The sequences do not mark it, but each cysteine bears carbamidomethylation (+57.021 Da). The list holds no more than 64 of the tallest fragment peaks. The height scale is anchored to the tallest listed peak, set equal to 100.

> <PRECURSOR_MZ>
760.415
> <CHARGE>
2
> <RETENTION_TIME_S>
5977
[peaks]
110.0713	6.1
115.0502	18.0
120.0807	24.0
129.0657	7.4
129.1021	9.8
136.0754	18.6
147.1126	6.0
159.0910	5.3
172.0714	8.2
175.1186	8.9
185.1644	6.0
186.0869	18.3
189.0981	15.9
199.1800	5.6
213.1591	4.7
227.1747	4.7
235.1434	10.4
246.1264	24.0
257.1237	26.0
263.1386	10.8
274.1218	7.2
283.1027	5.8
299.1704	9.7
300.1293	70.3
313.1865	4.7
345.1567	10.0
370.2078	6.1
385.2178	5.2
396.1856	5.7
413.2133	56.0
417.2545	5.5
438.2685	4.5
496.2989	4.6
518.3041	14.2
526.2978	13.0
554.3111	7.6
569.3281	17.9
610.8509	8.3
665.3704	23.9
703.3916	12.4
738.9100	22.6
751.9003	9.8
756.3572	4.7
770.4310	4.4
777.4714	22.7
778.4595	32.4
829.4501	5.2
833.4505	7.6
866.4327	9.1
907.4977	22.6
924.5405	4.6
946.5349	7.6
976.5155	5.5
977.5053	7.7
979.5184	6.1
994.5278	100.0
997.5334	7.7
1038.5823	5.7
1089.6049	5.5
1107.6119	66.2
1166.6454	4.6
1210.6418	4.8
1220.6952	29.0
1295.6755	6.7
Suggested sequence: [Carbamyl]-AGQLLSELFTNRK [0.75]; or [Carbamyl]-AGQLISELFTNRK [0.25]
Labelled peaks, taking the likeliest candidate:
b1	115.0502
Imm-F	120.0807
y1-H2O	129.1021
y1	147.1126
b2	172.0714
int. GQ	186.0869
int. LL-CO	199.1800
int. LL	227.1747
b3-NH3	283.1027
int. GQL	299.1704
b3	300.1293
a4	385.2178
b4-NH3	396.1856
b4	413.2133
y3	417.2545
y4	518.3041
b5	526.2978
y9++	554.3111
y10++	610.8509
y5	665.3704
y12++	703.3916
prec-NH3++	751.9003
y6	778.4595
y7	907.4977
y8-H2O	976.5155
y8-NH3	977.5053
y8	994.5278
y9-H2O	1089.6049
y9	1107.6119
y10	1220.6952

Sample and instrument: The sample originates from Homo sapiens. Sample details: material: lung tissue; clinical group: lung adenocarcinoma tumor; method: nanoLC-MS/MS, Q Exactive Plus, data-dependent, label-free. Digestion of the proteins employed trypsin. Fragmented by HCD.